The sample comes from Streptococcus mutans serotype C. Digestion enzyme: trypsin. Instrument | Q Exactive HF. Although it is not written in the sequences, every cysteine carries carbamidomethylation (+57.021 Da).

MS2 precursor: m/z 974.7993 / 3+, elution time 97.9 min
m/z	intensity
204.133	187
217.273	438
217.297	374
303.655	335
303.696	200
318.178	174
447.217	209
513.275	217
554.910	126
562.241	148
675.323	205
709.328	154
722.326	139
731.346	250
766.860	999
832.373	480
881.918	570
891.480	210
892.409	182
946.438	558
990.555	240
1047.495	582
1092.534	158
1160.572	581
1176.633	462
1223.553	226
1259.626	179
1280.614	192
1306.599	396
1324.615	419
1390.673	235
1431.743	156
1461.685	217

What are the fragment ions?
{"204.133": "y2", "318.178": "y3", "447.217": "y4", "513.275": "b5", "562.241": "y5", "675.323": "y6", "722.326": "b13-H2O^2+", "731.346": "b13^2+", "766.860": "b14^2+", "832.373": "b15^2+", "881.918": "b16^2+", "892.409": "b8", "946.438": "y9", "1047.495": "y10", "1092.534": "b10", "1160.572": "y11", "1223.553": "b11", "1259.626": "y12", "1306.599": "b12-H2O", "1324.615": "b12", "1390.673": "y13", "1461.685": "b13"}

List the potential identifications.
1. AGRLDYSESLMTHAMVLTGVDLDENGK (99%)